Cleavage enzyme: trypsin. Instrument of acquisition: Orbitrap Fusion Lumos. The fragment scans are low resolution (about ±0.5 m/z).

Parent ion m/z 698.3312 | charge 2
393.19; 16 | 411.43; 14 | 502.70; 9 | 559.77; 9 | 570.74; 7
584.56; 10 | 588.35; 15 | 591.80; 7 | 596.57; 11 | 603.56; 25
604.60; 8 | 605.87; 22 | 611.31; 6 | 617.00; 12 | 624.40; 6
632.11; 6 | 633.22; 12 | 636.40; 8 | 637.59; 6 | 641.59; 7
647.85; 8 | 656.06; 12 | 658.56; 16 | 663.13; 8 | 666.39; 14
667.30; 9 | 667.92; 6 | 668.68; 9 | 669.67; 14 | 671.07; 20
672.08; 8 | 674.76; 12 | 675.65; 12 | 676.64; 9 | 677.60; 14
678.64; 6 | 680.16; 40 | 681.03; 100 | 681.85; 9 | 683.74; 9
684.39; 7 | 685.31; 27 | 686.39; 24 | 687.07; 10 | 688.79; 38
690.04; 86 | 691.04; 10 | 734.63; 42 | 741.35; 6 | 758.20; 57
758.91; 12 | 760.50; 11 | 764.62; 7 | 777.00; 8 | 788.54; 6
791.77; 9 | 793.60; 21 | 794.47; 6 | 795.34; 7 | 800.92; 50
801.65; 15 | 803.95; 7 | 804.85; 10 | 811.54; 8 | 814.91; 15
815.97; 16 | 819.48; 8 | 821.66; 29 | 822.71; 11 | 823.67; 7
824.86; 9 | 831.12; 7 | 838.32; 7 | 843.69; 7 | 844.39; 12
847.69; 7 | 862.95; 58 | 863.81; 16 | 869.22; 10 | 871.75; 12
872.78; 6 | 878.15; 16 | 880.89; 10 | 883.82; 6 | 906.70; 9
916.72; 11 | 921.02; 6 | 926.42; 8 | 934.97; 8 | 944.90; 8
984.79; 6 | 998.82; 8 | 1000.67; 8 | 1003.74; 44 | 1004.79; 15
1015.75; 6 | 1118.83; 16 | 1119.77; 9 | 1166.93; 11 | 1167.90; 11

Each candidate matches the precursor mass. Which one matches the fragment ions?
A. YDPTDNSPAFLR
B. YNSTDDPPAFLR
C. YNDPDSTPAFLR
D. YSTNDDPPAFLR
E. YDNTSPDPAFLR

Selected: C, YNDPDSTPAFLR. Series b and y, matched ions: 7 for A, 5 for B, 10 for C, 3 for D and 8 for E.

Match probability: 0.98
Annotated peaks: 603.56 -> y5 | 791.77 -> y7 | 906.70 -> y8 | 1003.74 -> y9 | 1118.83 -> y10 | 393.19 -> b3 | 793.60 -> b7 | 588.35 -> b5-NH3 | 604.60 -> y5+i | 794.47 -> b7+i | 1004.79 -> y9+i | 1119.77 -> y10+i